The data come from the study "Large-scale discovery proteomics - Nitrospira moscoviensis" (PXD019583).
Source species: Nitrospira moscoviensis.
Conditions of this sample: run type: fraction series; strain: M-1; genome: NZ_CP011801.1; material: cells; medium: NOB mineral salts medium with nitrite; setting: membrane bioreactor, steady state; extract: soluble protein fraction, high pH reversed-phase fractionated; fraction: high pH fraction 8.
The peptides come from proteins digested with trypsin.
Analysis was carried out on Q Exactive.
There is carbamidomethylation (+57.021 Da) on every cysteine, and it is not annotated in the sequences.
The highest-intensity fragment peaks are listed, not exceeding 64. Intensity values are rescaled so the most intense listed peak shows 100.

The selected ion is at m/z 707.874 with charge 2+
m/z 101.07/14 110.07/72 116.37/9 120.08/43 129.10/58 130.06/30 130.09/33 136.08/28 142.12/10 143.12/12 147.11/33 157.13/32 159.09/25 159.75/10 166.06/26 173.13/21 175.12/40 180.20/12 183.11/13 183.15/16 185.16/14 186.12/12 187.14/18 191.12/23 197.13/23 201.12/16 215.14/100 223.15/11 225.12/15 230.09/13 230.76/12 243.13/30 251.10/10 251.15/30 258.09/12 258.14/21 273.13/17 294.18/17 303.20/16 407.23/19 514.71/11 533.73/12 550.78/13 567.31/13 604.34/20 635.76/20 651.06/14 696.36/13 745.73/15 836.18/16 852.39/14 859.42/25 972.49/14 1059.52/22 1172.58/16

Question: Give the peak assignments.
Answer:
  129.10 y1-H2O+
  130.09 y1-NH3+
  136.08 immonium Y
  147.11 y1+
  215.14 a2+
  225.12 b2-H2O+
  243.13 b2+
  303.20 y3+
  567.31 y5+
  696.36 y6+
  859.42 y7+
  972.49 y8+
  1059.52 y9+

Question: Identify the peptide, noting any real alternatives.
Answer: EILSLYETYGVK
Confidence in the match: high